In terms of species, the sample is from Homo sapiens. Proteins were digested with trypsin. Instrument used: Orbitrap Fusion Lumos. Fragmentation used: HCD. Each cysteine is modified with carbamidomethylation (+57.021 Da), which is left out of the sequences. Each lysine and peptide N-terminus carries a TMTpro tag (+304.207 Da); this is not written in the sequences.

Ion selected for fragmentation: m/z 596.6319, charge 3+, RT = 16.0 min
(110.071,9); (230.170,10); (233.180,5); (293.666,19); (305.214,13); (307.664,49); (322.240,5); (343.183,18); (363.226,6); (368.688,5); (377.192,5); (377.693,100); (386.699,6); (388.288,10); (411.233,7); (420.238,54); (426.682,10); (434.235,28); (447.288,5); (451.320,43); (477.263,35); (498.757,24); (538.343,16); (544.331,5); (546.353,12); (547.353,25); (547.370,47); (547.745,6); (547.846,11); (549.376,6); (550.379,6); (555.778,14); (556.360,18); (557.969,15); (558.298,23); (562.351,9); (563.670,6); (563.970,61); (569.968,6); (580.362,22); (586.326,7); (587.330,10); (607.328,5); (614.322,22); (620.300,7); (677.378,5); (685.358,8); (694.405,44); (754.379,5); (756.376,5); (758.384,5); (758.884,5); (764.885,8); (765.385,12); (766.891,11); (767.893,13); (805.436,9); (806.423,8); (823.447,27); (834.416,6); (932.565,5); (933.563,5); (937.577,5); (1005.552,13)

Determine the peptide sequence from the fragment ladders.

The neutral mass of the precursor (m/z 596.6319, 3+) is 1786.874 Da.

Stepping through the y ions from the C-terminus, beginning from water plus a proton (19.018):
y1 451.320: +432.302 = K(+304.21)
y2 580.362: +129.042 = E
y3 694.405: +114.043 = N
y4 823.447: +129.042 = E
Delta (MH+ - last y): 964.43 = an unresolved gap

b series, N-terminal end first, starting from the mass of a proton (1.007):
b2 477.263: +476.256 = possibly D + G, after taking off the terminal +304.21
b3 614.322: +137.059 = H
b4 685.358: +71.036 = A

The complement of y 823.447 lies 280.08 from b 685.358: an unresolved gap

Putting the steps together: [476.256 Da]HA[280.08 Da]ENEK. This is not a full sequence.

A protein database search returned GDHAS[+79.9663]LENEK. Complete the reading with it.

Gap 476.256 -> [+304.2071]-GD (476.256)
Gap 280.08 -> S[+79.9663]L (280.082)
The peptide's calculated mass is 1786.875 Da.

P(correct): 99%
Matched peaks: imm. H at 110.071, whole tag at 305.214, b3 2+ at 307.664, b4 2+ at 343.183, b5-H3PO4 2+ at 377.693, b5 2+ at 426.682, b6-H3PO4 2+ at 434.235, y1 at 451.320, b2 at 477.263, b7-H3PO4 2+ at 498.757, b7 2+ at 547.745, b8-H3PO4 2+ at 555.778, y2-H2O at 562.351, parent-H3PO4 3+ at 563.970, y2 at 580.362, a3 at 586.326, y8-H3PO4 2+ at 607.328, b3 at 614.322, b9-H3PO4 2+ at 620.300, y3-NH3 at 677.378, b4 at 685.358, y3 at 694.405, b5-H3PO4 at 754.379, y4-H2O at 805.436, y4-NH3 at 806.423, y4 at 823.447, y6-H3PO4 at 1005.552